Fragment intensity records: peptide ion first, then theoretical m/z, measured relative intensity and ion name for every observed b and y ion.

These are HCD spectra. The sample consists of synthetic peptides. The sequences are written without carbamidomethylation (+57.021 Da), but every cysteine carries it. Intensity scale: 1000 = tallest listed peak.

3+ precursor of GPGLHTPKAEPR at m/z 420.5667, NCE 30
155.081 / 250 b2
175.119 / 80 y1
212.103 / 140 b3
231.627 / 20 b5^2+
272.172 / 950 y2
300.677 / 30 y5^2+
325.187 / 10 b4
349.203 / 200 y6^2+
394.724 / 30 b8^2+
399.727 / 120 y7^2+
401.214 / 50 y3
430.243 / 10 b9^2+
462.246 / 70 b5
468.257 / 170 y8^2+
472.251 / 340 y4
494.764 / 30 b10^2+
524.799 / 70 y9^2+
553.309 / 1000 y10^2+
563.294 / 50 b6
600.346 / 110 y5
601.836 / 40 y11^2+
697.399 / 730 y6
798.447 / 210 y7
935.506 / 10 y8

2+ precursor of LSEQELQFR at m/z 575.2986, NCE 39
175.119 / 550 y1
201.123 / 270 b2
282.169 / 20 y4^2+
322.187 / 620 y2
330.166 / 30 b3
450.246 / 650 y3
458.225 / 30 b4
563.330 / 1000 y4
587.267 / 50 b5
692.373 / 890 y5
820.431 / 780 y6
949.474 / 480 y7
1036.506 / 750 y8

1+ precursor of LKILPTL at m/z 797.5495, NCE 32
233.150 / 103 y2
242.186 / 483 b2
330.202 / 1000 y3
355.270 / 908 b3
443.286 / 402 y4
468.354 / 667 b4
565.407 / 34 b5
666.455 / 34 b6
684.465 / 57 y6

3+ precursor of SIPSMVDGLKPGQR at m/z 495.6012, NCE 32
175.119 / 60 y1
201.123 / 170 b2
229.130 / 90 y4^2+
293.177 / 40 y5^2+
360.199 / 40 y3
378.230 / 130 y7^2+
385.208 / 10 b4
435.743 / 100 y8^2+
457.252 / 810 y4
485.277 / 150 y9^2+
516.249 / 10 b5
550.798 / 330 y10^2+
585.347 / 160 y5
594.314 / 760 y11^2+
642.840 / 1000 y12^2+
698.431 / 40 y6
755.452 / 240 y7
870.479 / 290 y8
969.548 / 130 y9
1100.588 / 40 y10
1187.620 / 50 y11

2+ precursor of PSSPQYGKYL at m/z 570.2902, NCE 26
132.102 / 80 y1
185.092 / 450 b2
272.124 / 430 b3
295.165 / 600 y2
386.205 / 30 y6^2+
423.211 / 40 b8^2+
423.260 / 100 y3
434.732 / 310 y7^2+
478.248 / 250 y8^2+
480.282 / 280 y4
497.235 / 240 b5
504.743 / 720 b9^2+
643.345 / 270 y5
660.299 / 250 b6
717.320 / 130 b7
771.404 / 70 y6
845.415 / 580 b8
868.456 / 1000 y7
955.488 / 620 y8
1008.479 / 80 b9
1042.520 / 590 y9

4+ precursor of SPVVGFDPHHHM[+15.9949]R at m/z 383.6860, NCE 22
175.119 / 40 y1
185.092 / 110 b2
230.110 / 60 y3^2+
277.466 / 1000 y6^3+
284.160 / 140 b3
298.640 / 60 y4^2+
315.808 / 20 y7^3+
322.154 / 10 y2
364.831 / 20 y8^3+
367.169 / 170 y5^2+
415.696 / 630 y6^2+
416.861 / 90 y10^3+
440.250 / 110 b5
449.884 / 20 y11^3+
459.213 / 40 y3
473.209 / 120 y7^2+
482.235 / 40 y12^3+
546.743 / 70 y8^2+
575.254 / 570 y9^2+
587.319 / 50 b6
596.272 / 80 y4
624.788 / 120 y10^2+
702.346 / 100 b7

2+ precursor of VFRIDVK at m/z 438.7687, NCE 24
147.113 / 240 y1
246.181 / 590 y2
247.144 / 20 b2
316.182 / 20 b5^2+
389.235 / 30 y6^2+
403.245 / 20 b3
516.329 / 10 b4
630.393 / 50 y5
631.356 / 1000 b5
730.425 / 330 b6
777.462 / 60 y6

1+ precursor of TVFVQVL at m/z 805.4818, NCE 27
132.102 / 181 y1
231.170 / 117 y2
348.192 / 713 b3
359.229 / 511 y3
447.260 / 776 b4
458.297 / 160 y4
575.319 / 936 b5
674.387 / 1000 b6

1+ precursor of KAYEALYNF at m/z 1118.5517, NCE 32
200.139 / 60 b2
280.129 / 100 y2
363.203 / 250 b3
443.193 / 80 y3
492.245 / 280 b4
563.282 / 700 b5
676.366 / 1000 b6
839.430 / 670 b7
953.473 / 200 b8

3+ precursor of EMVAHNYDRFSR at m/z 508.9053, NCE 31
175.119 / 50 y1
261.090 / 130 b2
283.164 / 90 y4^2+
360.159 / 40 b3
409.219 / 30 y3
422.209 / 160 y6^2+
479.230 / 320 y7^2+
547.760 / 600 y8^2+
565.320 / 60 y4
583.279 / 1000 y9^2+
632.813 / 740 y10^2+
698.333 / 110 y11^2+